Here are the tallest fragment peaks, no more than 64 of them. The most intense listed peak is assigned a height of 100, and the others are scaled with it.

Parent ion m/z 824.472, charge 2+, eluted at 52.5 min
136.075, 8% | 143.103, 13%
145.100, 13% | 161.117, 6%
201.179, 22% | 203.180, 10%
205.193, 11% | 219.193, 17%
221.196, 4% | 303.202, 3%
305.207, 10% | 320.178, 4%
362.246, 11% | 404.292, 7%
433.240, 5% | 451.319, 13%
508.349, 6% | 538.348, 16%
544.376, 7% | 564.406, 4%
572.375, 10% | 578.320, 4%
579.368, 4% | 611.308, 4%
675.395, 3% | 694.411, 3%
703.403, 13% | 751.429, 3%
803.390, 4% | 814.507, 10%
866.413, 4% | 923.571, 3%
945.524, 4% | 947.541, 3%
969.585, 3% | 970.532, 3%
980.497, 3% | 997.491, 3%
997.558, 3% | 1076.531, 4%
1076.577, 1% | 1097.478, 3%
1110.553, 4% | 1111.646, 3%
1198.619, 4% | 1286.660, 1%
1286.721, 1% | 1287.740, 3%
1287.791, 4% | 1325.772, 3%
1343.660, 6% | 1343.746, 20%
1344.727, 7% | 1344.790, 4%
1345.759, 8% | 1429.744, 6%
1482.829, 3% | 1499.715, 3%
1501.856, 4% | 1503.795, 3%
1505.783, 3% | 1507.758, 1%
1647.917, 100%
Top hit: (+304.21)-GPLMMYISK(+304.21)
Match confidence: 99%
Matched intensity: 17%
Bonds covered: 6 of 8
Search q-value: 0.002
Species: Homo sapiens
Measured neutral mass: 1646.929 Da
Labelled peaks: 136.08 (Imm-Y), 451.32 (y1), 538.35 (y2), 544.38 (a3), 572.38 (b3), 703.40 (b4), 814.51 (y4), 945.52 (y5), 1076.58 (y6), 1286.72 (y8)

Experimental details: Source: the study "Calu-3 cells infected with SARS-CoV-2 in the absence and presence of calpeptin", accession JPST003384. The biological source of the sample is Homo sapiens. Recorded for this sample: strain: Calu-3; material: cells. The proteins had been digested by trypsin. The peptides were measured on TripleTOF 5600.